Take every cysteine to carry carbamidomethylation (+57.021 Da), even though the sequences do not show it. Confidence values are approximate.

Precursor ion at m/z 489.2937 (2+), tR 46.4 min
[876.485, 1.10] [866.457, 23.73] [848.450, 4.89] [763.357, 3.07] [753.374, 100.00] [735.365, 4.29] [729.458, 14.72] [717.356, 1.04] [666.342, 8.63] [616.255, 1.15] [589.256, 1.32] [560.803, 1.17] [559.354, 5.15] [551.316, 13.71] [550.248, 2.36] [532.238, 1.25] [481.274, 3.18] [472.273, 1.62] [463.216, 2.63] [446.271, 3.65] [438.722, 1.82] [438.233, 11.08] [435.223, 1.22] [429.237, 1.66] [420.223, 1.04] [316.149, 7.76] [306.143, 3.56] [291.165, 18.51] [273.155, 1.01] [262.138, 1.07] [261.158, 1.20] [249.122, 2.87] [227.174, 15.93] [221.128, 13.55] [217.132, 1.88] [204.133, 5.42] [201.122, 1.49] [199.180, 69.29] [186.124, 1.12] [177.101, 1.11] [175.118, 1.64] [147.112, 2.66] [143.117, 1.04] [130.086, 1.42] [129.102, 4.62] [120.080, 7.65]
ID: TFGLIGTIR - very likely, 90%
Formula: C45H76N12O12 | Calculated mass: 976.5706 Da | Precursor error: +2.3 ppm | Cleavages seen: 5 of 8 | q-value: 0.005 | From protein: NEDD8-activating enzyme E1 regulatory subunit (ula-1, Q18217) | Observed mass: 976.573 Da | Order taken from the database: T1-F2, G6-I8
Fragment annotation: y7+ at 729.458, a2+ at 221.128, F immonium at 120.080, y5+ at 559.354, y4+ at 446.271, b3+ at 306.143, b2+ at 249.122, y1+ at 175.118

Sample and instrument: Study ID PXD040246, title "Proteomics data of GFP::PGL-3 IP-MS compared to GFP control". In terms of species, the sample is from Caenorhabditis elegans. Sample details: material: embryos; treatment: heat stress (26 °C); extract: GFP-Trap immunoprecipitation. Protein digestion was performed with trypsin. Instrument = Orbitrap Exploris 480; fragmentation = HCD.